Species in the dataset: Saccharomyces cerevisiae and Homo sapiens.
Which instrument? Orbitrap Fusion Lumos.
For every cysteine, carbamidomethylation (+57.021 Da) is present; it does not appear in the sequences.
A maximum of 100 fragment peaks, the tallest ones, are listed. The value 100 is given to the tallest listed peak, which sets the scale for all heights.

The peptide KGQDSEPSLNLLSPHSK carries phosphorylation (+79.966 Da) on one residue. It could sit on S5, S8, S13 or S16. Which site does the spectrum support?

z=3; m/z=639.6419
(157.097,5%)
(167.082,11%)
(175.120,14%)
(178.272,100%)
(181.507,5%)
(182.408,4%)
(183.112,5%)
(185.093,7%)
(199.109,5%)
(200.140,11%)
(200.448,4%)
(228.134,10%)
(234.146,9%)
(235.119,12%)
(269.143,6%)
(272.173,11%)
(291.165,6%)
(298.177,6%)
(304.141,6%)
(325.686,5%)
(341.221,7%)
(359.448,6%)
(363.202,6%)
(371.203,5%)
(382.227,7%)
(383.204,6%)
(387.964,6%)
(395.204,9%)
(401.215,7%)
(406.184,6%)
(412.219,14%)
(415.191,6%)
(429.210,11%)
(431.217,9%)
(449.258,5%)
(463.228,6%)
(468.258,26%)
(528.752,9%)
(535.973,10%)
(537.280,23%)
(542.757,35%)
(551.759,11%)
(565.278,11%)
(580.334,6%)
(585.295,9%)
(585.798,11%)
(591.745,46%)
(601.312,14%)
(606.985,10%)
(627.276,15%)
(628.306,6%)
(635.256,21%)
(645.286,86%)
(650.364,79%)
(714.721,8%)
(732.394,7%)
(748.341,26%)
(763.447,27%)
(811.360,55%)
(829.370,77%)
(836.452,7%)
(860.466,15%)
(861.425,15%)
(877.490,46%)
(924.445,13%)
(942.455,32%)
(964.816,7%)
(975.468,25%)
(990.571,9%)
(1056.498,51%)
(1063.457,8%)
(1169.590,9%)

When tested against y2 at 234.146, y3 at 371.203 and y4 at 468.258, the placement at S13 holds and the placement at S16 does not. There is a fit between b8 at 829.370, b9 at 942.455 and b10 at 1056.498 and S13, and none between b8 at 829.370, b9 at 942.455 and b10 at 1056.498 and S8. A modification at S13 accounts for b6 at 645.286, b8 at 829.370 and b10 at 1056.498, whereas one at S5 does not. With the modification at S13, the peptide reads KGQDSEPSLNLLS[+79.9663]PHSK.

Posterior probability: 99%
Fragment assignments:
b6 645.286
y6-H3PO4 650.364
b8 829.370
b8-H2O 811.360
b10 1056.498
y8-H3PO4 877.490
b9 942.455
y7-H3PO4 763.447
y6 748.341
y4 468.258
y8 975.468
y5-H3PO4 537.280
y5 635.256
b6-H2O 627.276
y7 861.425
int. PSLN 412.219
b9-H2O 924.445
int. PH 235.119
b4 429.210
int. PS-H2O 167.082
b11(2+) isotope 585.798
int. LN-CO 200.140
precursor-H3PO4(3+) 606.985
int. LN 228.134
b10(2+) 528.752
y9-H3PO4 990.571
b11(2+) 585.295
b11 1169.590
y2 234.146
y7(2+) 431.217
y7-H3PO4(2+) 382.227
int. LNL 341.221
int. PS 185.093
a4 401.215
int. PSL 298.177
b8-H2O(2+) 406.184
y5-H3PO4(2+) 269.143
y11-NH3(2+) 628.306
b8(2+) 415.191
y6-H3PO4(2+) 325.686
y3 371.203
int. PS-CO 157.097